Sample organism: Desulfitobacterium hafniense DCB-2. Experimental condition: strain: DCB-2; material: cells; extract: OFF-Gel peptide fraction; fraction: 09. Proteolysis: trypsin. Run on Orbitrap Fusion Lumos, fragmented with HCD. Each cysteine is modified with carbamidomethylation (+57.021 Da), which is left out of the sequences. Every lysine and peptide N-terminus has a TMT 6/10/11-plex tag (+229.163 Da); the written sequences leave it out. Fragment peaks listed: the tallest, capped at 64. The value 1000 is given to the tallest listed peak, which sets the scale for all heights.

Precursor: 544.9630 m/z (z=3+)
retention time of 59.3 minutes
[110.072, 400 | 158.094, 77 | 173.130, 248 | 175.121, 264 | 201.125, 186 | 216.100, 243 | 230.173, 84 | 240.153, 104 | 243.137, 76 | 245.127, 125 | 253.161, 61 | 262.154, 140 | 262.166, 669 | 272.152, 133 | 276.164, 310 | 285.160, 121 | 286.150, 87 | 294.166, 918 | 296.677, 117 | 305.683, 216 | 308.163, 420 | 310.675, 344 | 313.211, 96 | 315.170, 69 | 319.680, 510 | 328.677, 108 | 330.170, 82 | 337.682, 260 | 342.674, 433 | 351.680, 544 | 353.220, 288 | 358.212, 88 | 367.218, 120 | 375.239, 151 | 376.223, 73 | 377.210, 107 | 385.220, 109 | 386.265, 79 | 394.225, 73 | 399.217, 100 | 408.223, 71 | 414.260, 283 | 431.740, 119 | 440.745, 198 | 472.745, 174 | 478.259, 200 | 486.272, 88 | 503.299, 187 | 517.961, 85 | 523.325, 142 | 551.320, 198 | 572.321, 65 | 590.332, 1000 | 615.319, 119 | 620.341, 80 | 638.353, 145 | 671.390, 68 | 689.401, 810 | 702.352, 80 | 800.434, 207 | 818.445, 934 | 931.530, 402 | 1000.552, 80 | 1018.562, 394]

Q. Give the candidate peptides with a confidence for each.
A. M[+15.9949]THSLEVSQISR [99%]

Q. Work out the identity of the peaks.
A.
- 110.072: immonium H
- 158.094: y1-NH3
- 173.130: int. SL-CO
- 175.121: y1
- 201.125: int. SL
- 216.100: int. SQ
- 230.173: cleaved tag
- 243.137: int. LE
- 245.127: y2-NH3
- 262.154: y2
- 308.163: b3^2
- 315.170: int. VSQ
- 330.170: int. SLE
- 342.674: b4-H2O^2
- 351.680: b4^2
- 358.212: y3-NH3
- 375.239: y3
- 377.210: b1
- 399.217: b5-H2O^2
- 408.223: b5^2
- 414.260: b2-CH4SO
- 472.745: b6^2
- 478.259: b2
- 486.272: y4-NH3
- 503.299: y4
- 551.320: b3-CH4SO
- 572.321: y5-H2O
- 590.332: y5
- 615.319: b3
- 638.353: b4-CH4SO
- 671.390: y6-H2O
- 689.401: y6
- 702.352: b4
- 800.434: y7-H2O
- 818.445: y7
- 931.530: y8
- 1000.552: y9-H2O
- 1018.562: y9

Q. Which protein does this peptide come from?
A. Deoxyguanosinetriphosphate triphosphohydrolase (Dhaf_4219, B8FTY4), residues 77 to 88.

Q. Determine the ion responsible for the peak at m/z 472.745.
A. Assignment for m/z 472.745: b6^2, i.e. the first 6 residues (MTHSLE), charge 2+.

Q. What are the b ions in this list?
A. b1, b2, b3, b4, b5 and b6.